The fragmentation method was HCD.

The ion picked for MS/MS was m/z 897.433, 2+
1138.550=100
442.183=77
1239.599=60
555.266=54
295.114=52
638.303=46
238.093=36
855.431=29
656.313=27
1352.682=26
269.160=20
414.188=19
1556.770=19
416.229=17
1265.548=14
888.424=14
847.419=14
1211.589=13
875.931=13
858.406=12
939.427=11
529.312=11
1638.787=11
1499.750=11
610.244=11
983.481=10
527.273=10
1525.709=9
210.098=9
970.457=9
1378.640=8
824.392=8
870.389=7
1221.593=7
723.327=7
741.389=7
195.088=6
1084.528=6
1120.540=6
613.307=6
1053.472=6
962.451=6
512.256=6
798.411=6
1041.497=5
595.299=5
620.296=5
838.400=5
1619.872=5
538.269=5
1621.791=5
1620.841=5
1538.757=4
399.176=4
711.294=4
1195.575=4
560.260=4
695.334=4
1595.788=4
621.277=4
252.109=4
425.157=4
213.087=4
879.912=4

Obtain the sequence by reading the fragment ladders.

The precursor sits at m/z 897.433 with charge 2+, so the neutral mass is 1792.851 Da.

y series from the C-terminal end, starting value H2O + H+ (19.018):
y2 269.160: +250.142 = a gap that could be H + L/I
y3 416.229: +147.069 = F
y4 529.312: +113.083 = L/I
y6 741.389: +212.077 = a gap that could be D + P
y7 798.411: +57.022 = G
y8 855.431: +57.020 = G
y9 970.457: +115.026 = D
y10 1041.497: +71.040 = A
y11 1138.550: +97.053 = P
y12 1239.599: +101.049 = T
y13 1352.682: +113.083 = L/I
y14 1499.750: +147.068 = F
y15 1556.770: +57.020 = G
Delta mass, final y ion to intact peptide (MH+): 237.09 = a gap (residues unknown)

b-ion ladder, read starting at the N-terminus, from a single proton (1.007):
b? 238.093: +237.086 = a gap (residues unknown)
b? 295.114: +57.021 = G
b? 442.183: +147.069 = F
b? 555.266: +113.083 = L/I
b? 656.313: +101.047 = T
b? 939.427: +283.114 = a gap that could be P + W
b? 1053.472: +114.045 = a gap consistent with N, or G + G
b? 1265.548: +212.076 = a gap that could be D + P
b? 1378.640: +113.092 = L/I
b? 1525.709: +147.069 = F
b? 1638.787: +113.078 = L/I
From the final b ion to the whole peptide (MH+ minus water): 137.06 = H

Partial sequence: <237.086>GFLTPADGG<212.076>LFLH. Mass does not tell L from I, so L stands for either.

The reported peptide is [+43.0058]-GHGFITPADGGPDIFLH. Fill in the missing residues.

[+43.0058]-GH accounts for the 237.086 gap (calc. 237.086).
PD accounts for the 212.076 gap (calc. 212.080).
Calculated mass 1792.853 Da; observed 1792.851 Da.

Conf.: 99%
Assignments: 1138.550 (y11), 442.183 (b4), 1239.599 (y12), 555.266 (b5), 295.114 (b3), 638.303 (b6-H2O), 238.093 (b2), 855.431 (y8), 656.313 (b6), 1352.682 (y13), 269.160 (y2), 414.188 (a4), 1556.770 (y15), 416.229 (y3), 1265.548 (b13), 888.424 (precursor-H2O 2+), 847.419 (y16 2+), 939.427 (b9), 529.312 (y4), 1638.787 (b16), 1499.750 (y14), 527.273 (a5), 1525.709 (b15), 210.098 (a2), 970.457 (y9), 1378.640 (b14), 1221.593 (y12-H2O), 741.389 (y6), 195.088 (HG internal), 1120.540 (y11-H2O), 1053.472 (b11), 798.411 (y7), 1041.497 (y10), 1538.757 (y15-H2O), 213.087 (PD internal)